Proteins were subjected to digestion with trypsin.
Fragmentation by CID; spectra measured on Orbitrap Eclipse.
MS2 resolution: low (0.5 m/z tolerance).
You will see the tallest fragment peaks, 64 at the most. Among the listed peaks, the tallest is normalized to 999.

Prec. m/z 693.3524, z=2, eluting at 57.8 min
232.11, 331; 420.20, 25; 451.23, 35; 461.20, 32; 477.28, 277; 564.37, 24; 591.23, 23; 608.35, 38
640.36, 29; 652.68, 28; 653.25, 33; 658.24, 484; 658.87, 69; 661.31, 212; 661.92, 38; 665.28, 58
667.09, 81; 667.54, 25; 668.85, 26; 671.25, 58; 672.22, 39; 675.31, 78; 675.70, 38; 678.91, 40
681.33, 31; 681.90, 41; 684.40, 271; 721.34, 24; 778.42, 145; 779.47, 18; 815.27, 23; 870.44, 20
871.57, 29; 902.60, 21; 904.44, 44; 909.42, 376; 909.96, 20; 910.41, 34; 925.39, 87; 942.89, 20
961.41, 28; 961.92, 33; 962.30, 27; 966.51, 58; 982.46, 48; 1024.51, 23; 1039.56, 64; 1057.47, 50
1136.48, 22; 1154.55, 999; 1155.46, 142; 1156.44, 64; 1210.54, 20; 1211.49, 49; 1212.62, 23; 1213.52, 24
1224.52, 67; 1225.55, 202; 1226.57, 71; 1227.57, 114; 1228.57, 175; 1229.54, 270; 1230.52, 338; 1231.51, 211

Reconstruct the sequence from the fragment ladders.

A precursor at m/z 693.3524 with charge 2+ means a neutral mass of 1384.690 Da.

y fragments, read from the C-terminus, starting with one water and one proton (19.018):
y2 232.11: +213.09 = tentatively G + R, or N + V, order unknown
y(n) 461.20: +229.09 = tentatively D + N, or Q + T, order unknown
y(n) 608.35: +147.15 = F
y(n) 721.34: +112.99 = L/I
y(n) 909.42: +188.08 = tentatively G + M, or S + T, order unknown
y(n) 1024.51: +115.09 = D
Step from the last y ion to MH+: 361.19 = G with the terminal +304.21

Here is the b series, read from the N-terminus and starting from a proton (1.007):
b2 477.28: +476.27 = tentatively A + T, or D + G, after taking off the terminal +304.21, order unknown
b3 564.37: +87.09 = S
b4 665.28: +100.91 = T
b5 778.42: +113.14 = L/I
b6 925.39: +146.97 = F
b7 982.46: +57.07 = G
b8 1039.56: +57.10 = G
b9 1154.55: +114.99 = D
b10 1211.49: +56.94 = G
Step from the last b ion to MH+ less water: 156.20 = R

The peptide [+304.2071]-GDSTIFGGDGR is the match, with a theoretical mass of 1384.691 Da. Telling L from I takes more than these masses.

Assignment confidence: 0.99
Peak annotations:
| m/z | ion |
|---|---|
| 232.11 | y2 |
| 461.20 | y5 |
| 477.28 | b2 |
| 564.37 | b3 |
| 591.23 | y6-NH3 |
| 608.35 | y6 |
| 665.28 | b4 |
| 684.40 | parent-H2O++ |
| 721.34 | y7 |
| 778.42 | b5 |
| 779.47 | b5 13C |
| 909.42 | y9 |
| 925.39 | b6 |
| 982.46 | b7 |
| 1024.51 | y10 |
| 1039.56 | b8 |
| 1136.48 | b9-H2O |
| 1154.55 | b9 |
| 1155.46 | b9 13C |
| 1211.49 | b10 |
| 1212.62 | b10 13C |